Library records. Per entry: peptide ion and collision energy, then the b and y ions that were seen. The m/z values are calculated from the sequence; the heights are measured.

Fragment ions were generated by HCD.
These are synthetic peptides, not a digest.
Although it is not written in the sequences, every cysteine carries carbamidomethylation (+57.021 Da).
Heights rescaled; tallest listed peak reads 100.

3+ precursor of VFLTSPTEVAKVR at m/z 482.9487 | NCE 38
1) 175.12	23 y(1)
2) 247.14	47 b(2)
3) 274.19	9 y(2)
4) 286.70	3 y(5)++
5) 351.22	3 y(6)++
6) 360.23	1 b(3)
7) 401.74	15 y(7)++
8) 402.28	13 y(3)
9) 450.27	100 y(8)++
10) 473.32	52 y(4)
11) 493.79	29 y(9)++
12) 544.31	6 y(10)++
13) 572.39	54 y(5)
14) 600.85	2 y(11)++
15) 701.43	55 y(6)
16) 802.48	65 y(7)
17) 899.53	81 y(8)
18) 986.56	34 y(9)
19) 1087.61	20 y(10)

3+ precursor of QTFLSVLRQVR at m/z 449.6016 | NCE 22
1) 230.11	3 b(2)
2) 279.68	1 y(4)++
3) 336.22	4 y(5)++
4) 385.75	11 y(6)++
5) 429.27	100 y(7)++
6) 485.81	45 y(8)++
7) 559.35	41 y(9)++
8) 609.87	9 y(10)++

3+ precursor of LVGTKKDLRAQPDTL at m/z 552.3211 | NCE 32
1) 132.10	32 y(1)
2) 213.16	14 b(2)
3) 233.15	24 y(2)
4) 270.18	3 b(3)
5) 371.23	3 b(4)
6) 445.23	8 y(4)
7) 506.32	2 b(9)++
8) 541.84	1 b(10)++
9) 605.87	55 b(11)++
10) 627.42	2 b(6)
11) 642.87	2 y(11)++
12) 711.91	100 b(13)++
13) 721.90	23 y(13)++
14) 742.45	10 b(7)
15) 762.43	63 b(14)++
16) 771.44	10 y(14)++
17) 800.43	2 y(7)

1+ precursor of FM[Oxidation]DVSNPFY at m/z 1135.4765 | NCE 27
1) 295.11	30 b(2)
2) 329.15	13 y(2)
3) 410.14	66 b(3)
4) 426.20	100 y(3)
5) 509.21	68 b(4)
6) 540.25	29 y(4)
7) 596.24	17 b(5)
8) 627.28	6 y(5)
9) 710.28	50 b(6)
10) 807.33	8 b(7)
11) 841.37	2 y(7)
12) 954.40	13 b(8)

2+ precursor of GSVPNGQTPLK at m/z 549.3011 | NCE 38
1) 145.06	6 b(2)
2) 147.11	35 y(1)
3) 244.13	2 b(3)
4) 260.20	12 y(2)
5) 357.25	98 y(3)
6) 427.74	45 y(8)++
7) 458.30	36 y(4)
8) 586.36	4 y(5)
9) 643.38	54 y(6)
10) 757.42	91 y(7)
11) 854.47	100 y(8)

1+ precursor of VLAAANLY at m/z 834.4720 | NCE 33
1) 182.08	7 y(1)
2) 213.16	63 b(2)
3) 284.20	100 b(3)
4) 295.17	28 y(2)
5) 355.23	48 b(4)
6) 409.21	8 y(3)
7) 426.27	25 b(5)
8) 540.31	27 b(6)
9) 653.40	23 b(7)

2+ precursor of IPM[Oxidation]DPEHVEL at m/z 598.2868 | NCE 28
1) 132.10	2 y(1)
2) 211.14	3 b(2)
3) 261.14	4 y(2)
4) 360.21	3 y(3)
5) 418.68	21 b(7)++
6) 468.22	10 b(8)++
7) 473.21	5 b(4)
8) 493.22	2 y(8)++
9) 497.27	3 y(4)
10) 532.74	29 b(9)++
11) 541.74	100 y(9)++
12) 699.30	4 b(6)
13) 836.36	8 b(7)
14) 838.39	5 y(7)
15) 935.43	5 b(8)
16) 985.43	8 y(8)
17) 1082.48	7 y(9)

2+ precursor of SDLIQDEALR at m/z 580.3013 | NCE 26
1) 175.12	9 y(1)
2) 203.07	8 b(2)
3) 288.20	4 y(2)
4) 316.15	67 b(3)
5) 359.24	5 y(3)
6) 366.19	2 y(6)++
7) 422.73	9 y(7)++
8) 429.23	12 b(4)
9) 479.27	6 y(8)++
10) 488.28	6 y(4)
11) 557.29	2 b(5)
12) 603.31	32 y(5)
13) 731.37	100 y(6)
14) 844.45	44 y(7)
15) 957.54	8 y(8)

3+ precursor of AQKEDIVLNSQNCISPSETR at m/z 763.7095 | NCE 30
1) 175.12	4 y(1)
2) 200.10	8 b(2)
3) 276.17	14 y(2)
4) 295.15	9 y(5)++
5) 328.20	3 b(3)
6) 338.67	4 y(6)++
7) 405.21	3 y(3)
8) 457.24	5 b(4)
9) 475.22	3 y(8)++
10) 492.24	5 y(4)
11) 506.28	2 b(9)++
12) 532.25	2 y(9)++
13) 549.79	5 b(10)++
14) 572.27	9 b(5)
15) 589.29	57 y(5)
16) 596.27	2 y(10)++
17) 670.84	3 b(12)++
18) 676.33	100 y(6)
19) 685.35	20 b(6)
20) 696.81	2 y(12)++
21) 750.86	4 b(13)++
22) 784.42	29 b(7)
23) 789.41	40 y(7)
24) 897.50	16 b(8)
25) 949.44	23 y(8)
26) 1011.55	6 b(9)
27) 1045.51	2 y(18)++
28) 1063.48	31 y(9)
29) 1098.58	3 b(10)
30) 1191.54	5 y(10)
31) 1226.64	3 b(11)
32) 1278.57	6 y(11)
33) 1392.62	3 y(12)